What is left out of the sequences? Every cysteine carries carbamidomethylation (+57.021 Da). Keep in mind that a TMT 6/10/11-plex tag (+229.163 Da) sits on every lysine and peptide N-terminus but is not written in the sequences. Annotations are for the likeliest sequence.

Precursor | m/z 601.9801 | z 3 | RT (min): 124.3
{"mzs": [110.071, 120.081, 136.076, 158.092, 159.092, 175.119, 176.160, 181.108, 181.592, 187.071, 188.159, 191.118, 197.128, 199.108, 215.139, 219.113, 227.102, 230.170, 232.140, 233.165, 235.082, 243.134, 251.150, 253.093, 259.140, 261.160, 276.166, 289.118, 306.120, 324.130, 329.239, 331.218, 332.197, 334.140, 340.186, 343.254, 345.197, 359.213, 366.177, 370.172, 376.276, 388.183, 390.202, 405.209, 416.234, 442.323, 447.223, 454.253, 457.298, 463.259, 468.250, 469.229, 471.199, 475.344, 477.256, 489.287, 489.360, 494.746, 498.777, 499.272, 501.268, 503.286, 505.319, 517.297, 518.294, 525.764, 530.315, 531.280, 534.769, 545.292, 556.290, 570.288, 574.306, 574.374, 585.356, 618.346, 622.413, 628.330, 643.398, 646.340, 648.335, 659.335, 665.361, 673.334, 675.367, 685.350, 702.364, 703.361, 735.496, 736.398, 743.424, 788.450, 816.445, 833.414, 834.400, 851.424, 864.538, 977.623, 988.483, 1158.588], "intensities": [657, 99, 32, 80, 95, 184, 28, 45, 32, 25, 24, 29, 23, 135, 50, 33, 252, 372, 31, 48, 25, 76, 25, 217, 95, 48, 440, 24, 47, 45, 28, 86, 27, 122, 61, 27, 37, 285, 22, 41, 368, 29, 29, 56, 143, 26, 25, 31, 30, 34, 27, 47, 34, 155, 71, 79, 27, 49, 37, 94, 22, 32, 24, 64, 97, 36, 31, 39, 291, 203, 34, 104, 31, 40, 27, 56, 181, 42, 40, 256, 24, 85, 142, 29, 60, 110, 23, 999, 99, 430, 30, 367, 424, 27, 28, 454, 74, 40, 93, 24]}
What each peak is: 175.119 y1, 276.166 y2, 405.209 y3, 518.294 y4, 665.361 y5, 736.398 y6, 851.424 y7, 988.483 y8, 494.746 y8 2+, 1158.588 y10, 359.213 b1, 545.292 b2, 646.340 b3, 703.361 b4, 816.445 b5, 477.256 b6 2+, 534.769 b7 2+, 570.288 b8 2+, 158.092 y1-NH3, 259.140 y2-NH3, 388.183 y3-NH3, 501.268 y4-NH3, 648.335 y5-NH3, 833.414 y7-H2O, 834.400 y7-NH3, 628.330 b3-H2O, 685.350 b4-H2O, 468.250 b6-H2O 2+, 525.764 b7-H2O 2+, 331.218 a1, 517.297 a2, 618.346 a3, 675.367 a4, 788.450 a5, 187.071 internal DA, 191.118 internal AF-CO, 215.139 internal LE-CO, 219.113 internal AF, 233.165 internal FL-CO, 243.134 internal LE, 251.150 internal LH, 253.093 internal HD, 261.160 internal FL, 324.130 internal HDA, 332.197 internal AFL, 334.140 internal DAF, 366.177 internal LHD, 390.202 internal FLE, 447.223 internal DAFL, 471.199 internal HDAF, 110.071 immonium H, 120.081 immonium F, 159.092 immonium W, 230.170 cleaved tag
Best hit: EWTGLHDAFLETR (confidence 0.99)
Monoisotopic mass: 1802.9154 Da
Precursor error: +1.7 ppm
Bonds covered: 12 of 12
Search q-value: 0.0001
Observed mass: 1802.918 Da
Order not fixed by the main ion series: none

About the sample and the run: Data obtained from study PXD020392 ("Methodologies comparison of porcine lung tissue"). The sample was taken from Sus scrofa domesticus. Conditions of this sample: material: lung tissue; tmt mix: control and hydrogen sulfide inhalation lung samples; fraction: fraction 4. Digestion was done with trypsin. Spectra were acquired by HCD fragmentation; the instrument was Orbitrap Fusion Lumos.